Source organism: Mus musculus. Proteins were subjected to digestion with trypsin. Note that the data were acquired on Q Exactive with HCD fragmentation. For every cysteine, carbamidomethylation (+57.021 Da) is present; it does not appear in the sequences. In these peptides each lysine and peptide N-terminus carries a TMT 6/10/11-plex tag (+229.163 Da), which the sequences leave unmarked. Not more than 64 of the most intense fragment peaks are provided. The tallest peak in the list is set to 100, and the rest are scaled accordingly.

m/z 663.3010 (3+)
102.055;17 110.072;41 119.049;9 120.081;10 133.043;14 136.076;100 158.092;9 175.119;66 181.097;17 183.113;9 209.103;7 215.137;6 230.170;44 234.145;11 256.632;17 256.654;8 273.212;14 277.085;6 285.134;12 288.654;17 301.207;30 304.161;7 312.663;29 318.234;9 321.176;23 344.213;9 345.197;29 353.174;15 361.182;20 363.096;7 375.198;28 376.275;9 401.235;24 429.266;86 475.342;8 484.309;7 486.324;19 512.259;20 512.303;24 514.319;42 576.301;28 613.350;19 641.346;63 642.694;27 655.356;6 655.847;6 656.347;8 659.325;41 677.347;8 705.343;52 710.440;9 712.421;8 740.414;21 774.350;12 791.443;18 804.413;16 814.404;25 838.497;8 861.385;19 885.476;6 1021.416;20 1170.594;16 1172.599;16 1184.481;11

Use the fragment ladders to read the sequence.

In neutral form, the 3+ precursor at m/z 663.3010 has a mass of 1986.881 Da.

In the y series, reading runs from the C-terminus and begins at water plus a proton (19.018):
y1 175.119: +156.101 = R
y2 304.161: +129.042 = E
y3 375.198: +71.037 = A
y4 512.259: +137.061 = H
y5 659.325: +147.066 = F
y6 774.350: +115.025 = D
y7 861.385: +87.035 = S
y8 1021.416: +160.031 = C(+57.02)
y9 1184.481: +163.065 = Y
From the final y ion to the whole peptide (MH+): 803.41 = an unresolved gap

Starting from a proton (1.007), the b series reads from the N-terminus:
b1 301.207: +300.200 = A with the terminal +229.16
b2 429.266: +128.059 = Q
b3 576.301: +147.035 = M(+15.99)
b4 705.343: +129.042 = E
b5 804.413: +99.070 = V

The peptide matched here is AQM(+15.99)EVYCSDFHAER; its mass is calculated as 1986.877 Da.

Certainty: high
Fragment assignments:
ion	m/z
y1	175.119
y2	304.161
y3	375.198
y4	512.259
y4 2+	256.632
y5	659.325
y6	774.350
y7	861.385
y8	1021.416
y9	1184.481
b1	301.207
b2	429.266
b3	576.301
b4	705.343
b5	804.413
y1-NH3	158.092
b3-CH4SO	512.303
b4-CH4SO	641.346
b5-CH4SO	740.414
a1	273.212
a4	677.347
internal HA	209.103
internal M(+15.99)E	277.085
internal FH	285.134
internal CSD	363.096
immonium E	102.055
immonium H	110.072
immonium F	120.081
immonium C(cam)	133.043
immonium Y	136.076
cleaved tag	230.170